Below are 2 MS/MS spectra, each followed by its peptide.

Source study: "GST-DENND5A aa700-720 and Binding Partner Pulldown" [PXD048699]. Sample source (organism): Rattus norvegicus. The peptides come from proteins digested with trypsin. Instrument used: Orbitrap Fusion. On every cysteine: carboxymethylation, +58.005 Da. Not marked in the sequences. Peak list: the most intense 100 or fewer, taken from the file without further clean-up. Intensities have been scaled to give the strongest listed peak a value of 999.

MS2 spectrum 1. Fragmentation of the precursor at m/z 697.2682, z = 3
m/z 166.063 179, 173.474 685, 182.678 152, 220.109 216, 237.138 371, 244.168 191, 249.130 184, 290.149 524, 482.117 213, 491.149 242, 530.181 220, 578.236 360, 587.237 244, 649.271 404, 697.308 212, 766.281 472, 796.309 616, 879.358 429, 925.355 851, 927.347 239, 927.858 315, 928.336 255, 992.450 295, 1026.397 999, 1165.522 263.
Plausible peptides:
* VHTECCHGDLLECADDR (0.90)
Modified residues: only the fixed ones
Monoisotopic mass: 2088.7823 Da
Interpreted peaks:
290.15 → y2
766.28 → y6
879.36 → y7
992.45 → y8
927.35 → y15^2
237.14 → b2

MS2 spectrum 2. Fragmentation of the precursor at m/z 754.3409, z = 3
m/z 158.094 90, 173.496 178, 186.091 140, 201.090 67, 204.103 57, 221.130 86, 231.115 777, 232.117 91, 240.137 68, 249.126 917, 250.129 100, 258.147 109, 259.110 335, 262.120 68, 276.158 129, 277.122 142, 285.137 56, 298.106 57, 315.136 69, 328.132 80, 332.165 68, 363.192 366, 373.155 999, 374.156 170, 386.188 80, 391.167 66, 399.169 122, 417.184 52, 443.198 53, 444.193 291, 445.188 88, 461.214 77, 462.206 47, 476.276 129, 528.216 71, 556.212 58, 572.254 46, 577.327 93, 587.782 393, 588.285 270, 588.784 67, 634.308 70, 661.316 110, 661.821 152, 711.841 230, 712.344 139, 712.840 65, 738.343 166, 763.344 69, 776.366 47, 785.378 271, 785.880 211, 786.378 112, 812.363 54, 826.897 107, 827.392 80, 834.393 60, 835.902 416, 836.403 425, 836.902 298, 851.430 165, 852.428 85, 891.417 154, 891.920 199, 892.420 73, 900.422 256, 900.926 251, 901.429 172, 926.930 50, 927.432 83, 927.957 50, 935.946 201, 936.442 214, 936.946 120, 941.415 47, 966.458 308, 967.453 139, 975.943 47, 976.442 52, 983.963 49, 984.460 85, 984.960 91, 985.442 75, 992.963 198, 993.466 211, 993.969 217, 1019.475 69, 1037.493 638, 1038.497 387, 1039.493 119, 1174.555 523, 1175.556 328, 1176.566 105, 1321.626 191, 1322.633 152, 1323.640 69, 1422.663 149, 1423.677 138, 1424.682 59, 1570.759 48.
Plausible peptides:
* EFNAETFTFHADICTLSEK (0.99)
Modified residues: only the fixed ones
Monoisotopic mass: 2259.9994 Da
Interpreted peaks:
276.16 → y2
363.19 → y3
476.28 → y4
577.33 → y5
738.34 → y6
851.43 → y7
966.46 → y8
1037.49 → y9
1174.56 → y10
587.78 → y10^2
1321.63 → y11
661.32 → y11^2
1422.66 → y12
711.84 → y12^2
785.38 → y13^2
835.90 → y14^2
900.42 → y15^2
935.95 → y16^2
992.96 → y17^2
277.12 → b2
391.17 → b3
462.21 → b4
258.15 → y2-H2O
1019.48 → y9-H2O
776.37 → y13-H2O^2
826.90 → y14-H2O^2
891.42 → y15-H2O^2
926.93 → y16-H2O^2
927.43 → y16-NH3^2
983.96 → y17-H2O^2
259.11 → b2-H2O
373.16 → b3-H2O
444.19 → b4-H2O
941.42 → b16-NH3^2
249.13 → a2
158.09 → int. NA-CO
186.09 → int. NA
201.09 → int. AE
262.12 → int. FN
285.14 → int. FH
315.14 → int. NAE
386.19 → int. TFH
250.13 → a2 isotope
374.16 → b3-H2O isotope
588.29 → y10^2 isotope
588.78 → y10^2 2nd isotope
661.82 → y11^2 isotope
712.34 → y12^2 isotope
712.84 → y12^2 2nd isotope
785.88 → y13^2 isotope
786.38 → y13^2 2nd isotope
827.39 → y14-H2O^2 isotope
836.40 → y14^2 isotope
836.90 → y14^2 2nd isotope
852.43 → y7 isotope
891.92 → y15-H2O^2 isotope
892.42 → y15-H2O^2 2nd isotope
900.93 → y15^2 isotope
901.43 → y15^2 2nd isotope
936.44 → y16^2 isotope
936.95 → y16^2 2nd isotope
967.45 → y8 isotope
984.46 → y17-H2O^2 isotope
984.96 → y17-H2O^2 2nd isotope
993.47 → y17^2 isotope
993.97 → y17^2 2nd isotope
1038.50 → y9 isotope
1039.49 → y9 2nd isotope
1175.56 → y10 isotope
1176.57 → y10 2nd isotope
1322.63 → y11 isotope
1323.64 → y11 2nd isotope
1423.68 → y12 isotope
1424.68 → y12 2nd isotope